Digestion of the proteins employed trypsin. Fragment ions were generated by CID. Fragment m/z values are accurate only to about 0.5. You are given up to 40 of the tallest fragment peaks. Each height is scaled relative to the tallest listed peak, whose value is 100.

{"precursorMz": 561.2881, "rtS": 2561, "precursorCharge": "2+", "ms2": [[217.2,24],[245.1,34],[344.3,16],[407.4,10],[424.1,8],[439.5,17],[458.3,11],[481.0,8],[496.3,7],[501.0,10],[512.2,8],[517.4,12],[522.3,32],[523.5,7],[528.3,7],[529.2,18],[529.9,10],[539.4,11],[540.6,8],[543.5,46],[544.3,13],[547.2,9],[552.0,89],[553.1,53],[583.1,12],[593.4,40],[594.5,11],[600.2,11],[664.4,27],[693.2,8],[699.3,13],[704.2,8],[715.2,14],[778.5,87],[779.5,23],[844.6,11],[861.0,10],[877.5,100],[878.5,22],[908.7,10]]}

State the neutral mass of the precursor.
It comes to 1120.562 Da, via (m/z − 1.00728) × 2.

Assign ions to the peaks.
407.4 (y(3) +M[Oxidation]LK); 522.3 (y(4) +D); 593.4 (y(5) +A); 664.4 (y(6) +A); 778.5 (y(7) +N); 877.5 (y(8) +V); 439.5 (y(8)(2+)); 496.3 (y(9)(2+) +L); 245.1 (b(2) +ML); 344.3 (b(3) +V); 458.3 (b(4) +N); 529.2 (b(5) +A); 600.2 (b(6) +A); 715.2 (b(7) +D); 512.2 (b(5)-NH3); 217.2 (a(2)); 552.0 (prec-H2O(2+)); 523.5 (y(4)+i); 594.5 (y(5)+i); 779.5 (y(7)+i); 878.5 (y(8)+i)

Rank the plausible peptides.
- MLVNAADM[Oxidation]LK (confidence 99%)